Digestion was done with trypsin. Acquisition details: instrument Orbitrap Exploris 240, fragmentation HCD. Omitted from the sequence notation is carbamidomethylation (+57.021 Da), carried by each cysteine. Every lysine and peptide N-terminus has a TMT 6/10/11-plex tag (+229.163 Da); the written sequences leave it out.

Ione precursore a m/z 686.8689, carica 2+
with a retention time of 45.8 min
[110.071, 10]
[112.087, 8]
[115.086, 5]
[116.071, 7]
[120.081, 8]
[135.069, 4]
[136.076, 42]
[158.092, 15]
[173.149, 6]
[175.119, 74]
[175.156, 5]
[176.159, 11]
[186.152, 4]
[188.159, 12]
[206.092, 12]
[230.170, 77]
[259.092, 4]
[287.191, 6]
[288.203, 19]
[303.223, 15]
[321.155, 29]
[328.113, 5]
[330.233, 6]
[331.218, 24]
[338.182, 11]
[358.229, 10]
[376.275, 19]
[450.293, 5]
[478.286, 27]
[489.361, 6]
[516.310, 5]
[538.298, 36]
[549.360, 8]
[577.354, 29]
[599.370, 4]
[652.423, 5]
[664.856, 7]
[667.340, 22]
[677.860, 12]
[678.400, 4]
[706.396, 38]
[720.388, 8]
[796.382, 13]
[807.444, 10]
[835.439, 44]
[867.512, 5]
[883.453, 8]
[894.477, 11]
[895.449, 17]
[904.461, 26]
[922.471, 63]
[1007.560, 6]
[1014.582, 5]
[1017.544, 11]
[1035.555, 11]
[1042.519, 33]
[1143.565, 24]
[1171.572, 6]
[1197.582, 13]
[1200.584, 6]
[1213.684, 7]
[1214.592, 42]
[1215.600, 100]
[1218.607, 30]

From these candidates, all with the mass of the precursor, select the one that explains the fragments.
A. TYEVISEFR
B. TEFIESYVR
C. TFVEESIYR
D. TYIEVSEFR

(C)
Count of matched b and y ions: 3 for A, 3 for B, 14 for C and 3 for D.

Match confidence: near certain
Fragment assignments:
175.119	y1
338.182	y2
538.298	y4
667.340	y5
796.382	y6
895.449	y7
1042.519	y8
331.218	b1
478.286	b2
577.354	b3
706.396	b4
835.439	b5
922.471	b6
1035.555	b7
158.092	y1-NH3
321.155	y2-NH3
904.461	b6-H2O
1017.544	b7-H2O
303.223	a1
450.293	a2
549.360	a3
678.400	a4
807.444	a5
894.477	a6
1007.560	a7
677.860	parent-H2O 2+
259.092	int. EE
112.087	imm R-NH3
120.081	imm F
136.076	imm Y
230.170	whole tag
Looks chimeric with: QFSQYIK (2+, m/z 686.41): y1 376.275, y2 489.361, y3 652.423, b4 720.388, y5 867.512, b5 883.453, y6 1014.582